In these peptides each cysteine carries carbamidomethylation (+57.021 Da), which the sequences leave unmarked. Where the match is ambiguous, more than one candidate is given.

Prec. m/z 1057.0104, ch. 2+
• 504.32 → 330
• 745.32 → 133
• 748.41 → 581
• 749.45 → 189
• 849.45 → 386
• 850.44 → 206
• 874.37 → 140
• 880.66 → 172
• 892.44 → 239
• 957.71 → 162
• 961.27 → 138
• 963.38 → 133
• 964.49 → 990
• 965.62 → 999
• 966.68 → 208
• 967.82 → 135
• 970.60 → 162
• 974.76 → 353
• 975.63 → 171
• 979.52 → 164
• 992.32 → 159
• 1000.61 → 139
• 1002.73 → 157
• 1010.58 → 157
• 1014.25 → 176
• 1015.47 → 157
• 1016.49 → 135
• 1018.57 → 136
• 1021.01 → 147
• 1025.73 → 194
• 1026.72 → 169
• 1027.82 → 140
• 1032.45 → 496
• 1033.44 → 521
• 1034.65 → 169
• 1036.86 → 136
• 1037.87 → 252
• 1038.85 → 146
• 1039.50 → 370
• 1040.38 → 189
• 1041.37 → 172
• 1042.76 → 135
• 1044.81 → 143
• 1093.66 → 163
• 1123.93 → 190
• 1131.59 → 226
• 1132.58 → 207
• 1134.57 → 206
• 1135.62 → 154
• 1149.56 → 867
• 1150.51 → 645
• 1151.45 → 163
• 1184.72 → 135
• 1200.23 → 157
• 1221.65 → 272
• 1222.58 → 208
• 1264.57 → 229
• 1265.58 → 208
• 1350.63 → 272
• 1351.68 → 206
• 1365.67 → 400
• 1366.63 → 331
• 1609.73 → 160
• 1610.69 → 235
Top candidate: AFQETSVESAVDTPFPAGIF - 90%
PTMs: none
Elemental formula: C97H141N21O32
Error: +0.5 ppm
From protein: Retinoic acid receptor responder protein 2 (RARRES2, Q99969)
Protein positions: 46-65
Taxon: Homo sapiens
Order taken from the database: A1-V7, A10-V11, P14-F15, P16-F20
Ions assigned:
y5	504.32
b7-H2O	745.32
y7	748.41
y7 13C	749.45
y8	849.45
y8 13C	850.44
b8-H2O	874.37
b8	892.44
y9	964.49
b9	979.52
b10-H2O	1032.45
b10-NH3	1033.44
b11-H2O	1131.59
y11	1134.57
y11 13C	1135.62
b11	1149.56
b11 13C	1150.51
y12	1221.65
y12 13C	1222.58
b12	1264.57
b12 13C	1265.58
y13	1350.63
y13 13C	1351.68
b13	1365.67
b13 13C	1366.63
b15	1609.73

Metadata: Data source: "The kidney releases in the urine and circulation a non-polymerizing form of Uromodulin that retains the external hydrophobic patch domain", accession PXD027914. Sample from Homo sapiens. Recorded for this sample: method: Orbitrap Fusion Lumos, chymotrypsin digest, CID. The protein sample was treated with chymotrypsin for digestion. Fragmented using CID. MS2 resolution: low (0.5 m/z tolerance).